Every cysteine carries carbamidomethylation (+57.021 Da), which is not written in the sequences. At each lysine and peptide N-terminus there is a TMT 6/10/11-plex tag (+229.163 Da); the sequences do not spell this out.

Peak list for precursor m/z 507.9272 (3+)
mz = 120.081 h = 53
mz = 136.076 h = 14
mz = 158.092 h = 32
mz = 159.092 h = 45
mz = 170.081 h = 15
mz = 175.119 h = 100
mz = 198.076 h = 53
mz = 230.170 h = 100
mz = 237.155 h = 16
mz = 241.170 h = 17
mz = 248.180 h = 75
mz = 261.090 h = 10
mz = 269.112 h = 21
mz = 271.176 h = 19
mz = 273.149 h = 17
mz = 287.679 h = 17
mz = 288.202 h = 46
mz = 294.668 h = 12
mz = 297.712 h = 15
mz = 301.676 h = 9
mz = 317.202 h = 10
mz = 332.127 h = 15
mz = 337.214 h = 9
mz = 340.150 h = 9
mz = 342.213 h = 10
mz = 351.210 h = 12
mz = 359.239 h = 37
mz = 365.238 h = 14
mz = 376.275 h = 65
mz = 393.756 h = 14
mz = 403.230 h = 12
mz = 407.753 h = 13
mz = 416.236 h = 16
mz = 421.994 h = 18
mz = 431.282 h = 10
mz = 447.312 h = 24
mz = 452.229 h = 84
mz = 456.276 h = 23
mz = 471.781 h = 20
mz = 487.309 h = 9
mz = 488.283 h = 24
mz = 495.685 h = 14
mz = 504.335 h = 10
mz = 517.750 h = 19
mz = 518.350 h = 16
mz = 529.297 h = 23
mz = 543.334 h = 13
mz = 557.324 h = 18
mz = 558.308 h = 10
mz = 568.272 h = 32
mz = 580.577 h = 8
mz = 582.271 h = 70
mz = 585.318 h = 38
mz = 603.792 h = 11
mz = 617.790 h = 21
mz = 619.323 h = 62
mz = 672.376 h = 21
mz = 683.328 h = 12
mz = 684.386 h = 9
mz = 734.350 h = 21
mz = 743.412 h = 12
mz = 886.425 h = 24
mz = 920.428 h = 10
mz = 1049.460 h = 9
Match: SREWDMEALR
How sure: 0.99
PTMs: only the fixed ones
Intensity explained: 52%
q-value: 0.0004
Species: Homo sapiens
Measured neutral mass: 1520.760 Da
Matched peaks:
mz,ion
158.09,y1-NH3
159.09,imm W
175.12,y1
230.17,tag ion
237.16,b2++
261.09,int(ME)
271.18,y2-NH3
288.20,y2
301.68,b3++
317.20,b1
332.13,int(MEA)
342.21,y3-NH3
359.24,y3
452.23,b5++
456.28,b2-NH3
488.28,y4
517.75,b6++
582.27,b7++
585.32,b3-NH3
617.79,b8++
619.32,y5
734.35,y6
886.43,b5-NH3
920.43,y7

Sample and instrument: Organism(s): Homo sapiens. Digestion was done with trypsin. The measurements used Q Exactive as the mass spectrometer and HCD for fragmentation.